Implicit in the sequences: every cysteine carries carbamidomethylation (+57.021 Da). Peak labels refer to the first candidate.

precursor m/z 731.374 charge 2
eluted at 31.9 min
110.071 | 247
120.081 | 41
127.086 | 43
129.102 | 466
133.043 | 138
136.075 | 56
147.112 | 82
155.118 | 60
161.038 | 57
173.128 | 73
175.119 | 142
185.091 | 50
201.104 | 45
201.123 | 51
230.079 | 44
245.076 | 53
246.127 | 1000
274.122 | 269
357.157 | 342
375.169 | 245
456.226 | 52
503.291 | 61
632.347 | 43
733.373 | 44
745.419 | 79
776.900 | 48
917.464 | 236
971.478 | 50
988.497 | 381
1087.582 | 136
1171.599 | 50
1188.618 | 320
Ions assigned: 147.112 [y1], 503.291 [y4], 632.347 [y5], 745.419 [y6], 917.464 [y8], 988.497 [y9], 1087.582 [y10], 1188.618 [y11], 274.122 [b2], 375.169 [b3], 129.102 [y1-18], 971.478 [y9-17], 1171.599 [y11-17], 357.157 [b3-18], 456.226 [b4-18], 133.043 [a1], 246.127 [a2], 173.128 [int(TV-28)], 201.123 [int(TV)]
Suggested sequence: CITVAGDLENNKK, 99%
Chemical formula: C60H104N18O22S
Theoretical neutral mass: 1460.7293 Da
Explained intensity: 81%
Taxon: Dreissena polymorpha
Stretches of unproven order: C1-I2, G6-D7, N10-K12

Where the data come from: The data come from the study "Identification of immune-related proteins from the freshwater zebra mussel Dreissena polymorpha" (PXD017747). The sample under study is from Dreissena polymorpha. The peptides result from digestion with trypsin. Measurements were performed with Q Exactive HF as the instrument.